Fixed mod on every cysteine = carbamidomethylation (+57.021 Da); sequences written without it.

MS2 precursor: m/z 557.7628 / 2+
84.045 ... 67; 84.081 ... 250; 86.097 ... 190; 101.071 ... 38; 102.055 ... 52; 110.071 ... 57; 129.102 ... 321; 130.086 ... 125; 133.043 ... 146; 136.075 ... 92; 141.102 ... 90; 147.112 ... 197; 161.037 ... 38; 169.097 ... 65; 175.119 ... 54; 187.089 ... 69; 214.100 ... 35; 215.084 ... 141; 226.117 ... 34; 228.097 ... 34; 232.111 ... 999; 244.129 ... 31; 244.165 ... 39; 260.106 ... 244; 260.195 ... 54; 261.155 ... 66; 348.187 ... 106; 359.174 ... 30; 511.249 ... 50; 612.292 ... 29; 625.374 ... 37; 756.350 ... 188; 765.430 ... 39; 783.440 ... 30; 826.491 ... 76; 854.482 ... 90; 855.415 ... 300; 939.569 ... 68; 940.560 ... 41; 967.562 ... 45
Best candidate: CVVGSTYSNK
Estimated confidence: 0.99
Alternative assignments: n/a
Modified residues: only the fixed ones | Molecular formula: C46H75N13O17S | Mass error: -1.3 ppm | Share of listed intensity explained: 68% | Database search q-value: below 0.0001 | Neutral mass: 1113.511 Da | Residues whose order the peaks leave open: C1-V2, G4-S5
Peaks accounted for:
84.081: imm(K-NH3)
129.102: y1-H2O
130.086: y1-NH3
133.043: a1
136.075: imm(Y)
147.112: y1
232.111: a2
244.129: y2-NH3
260.106: b2
261.155: y2
348.187: y3
359.174: b3
511.249: y4
612.292: y5
756.350: y7
855.415: y8

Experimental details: Sample: Mytilus edulis. Experimental condition: material: digestive gland mitochondria; extract: phosphoprotein enrichment; treatment: hypoxia-reoxygenation (10 min anoxia, 15 min reoxygenation). Protease for the digest: trypsin. Run on Q Exactive.